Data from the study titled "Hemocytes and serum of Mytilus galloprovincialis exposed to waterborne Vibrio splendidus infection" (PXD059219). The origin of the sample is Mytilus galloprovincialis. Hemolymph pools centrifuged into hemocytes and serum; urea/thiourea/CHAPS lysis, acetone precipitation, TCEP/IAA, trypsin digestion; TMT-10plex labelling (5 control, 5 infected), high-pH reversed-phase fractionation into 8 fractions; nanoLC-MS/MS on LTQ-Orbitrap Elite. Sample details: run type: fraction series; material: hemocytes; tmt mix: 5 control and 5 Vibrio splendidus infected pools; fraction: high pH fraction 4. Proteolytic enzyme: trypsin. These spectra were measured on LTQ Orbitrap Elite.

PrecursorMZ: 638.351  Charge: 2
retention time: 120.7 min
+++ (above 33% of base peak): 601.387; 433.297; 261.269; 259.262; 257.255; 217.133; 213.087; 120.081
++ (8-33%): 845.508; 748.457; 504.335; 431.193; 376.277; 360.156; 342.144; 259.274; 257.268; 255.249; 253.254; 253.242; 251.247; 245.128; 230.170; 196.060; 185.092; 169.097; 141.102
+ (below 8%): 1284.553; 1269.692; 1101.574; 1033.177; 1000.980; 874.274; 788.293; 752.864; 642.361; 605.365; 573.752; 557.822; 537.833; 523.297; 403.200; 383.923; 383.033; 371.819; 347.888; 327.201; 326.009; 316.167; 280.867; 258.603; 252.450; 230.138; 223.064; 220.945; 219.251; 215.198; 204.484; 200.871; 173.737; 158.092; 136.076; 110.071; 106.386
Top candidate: DPFAPFPAGK[TMT6plex]
ID confidence: 99%
Formula: C59[13C]4H91N12[15N]O15
Matched intensity: 57%
Backbone bonds with an ion: 8 of 9
Assignments: 120.08 -> imm. F, 141.10 -> int. AP-CO, 169.10 -> int. AP, 185.09 -> a2, 213.09 -> b2, 217.13 -> int. PF-CO, 230.17 -> tag ion, 245.13 -> int. PF, 316.17 -> int. PFA, 342.14 -> b3-H2O, 360.16 -> b3, 376.28 -> y1, 403.20 -> a4, 431.19 -> b4, 433.30 -> y2, 504.34 -> y3, 601.39 -> y4, 748.46 -> y5, 845.51 -> y6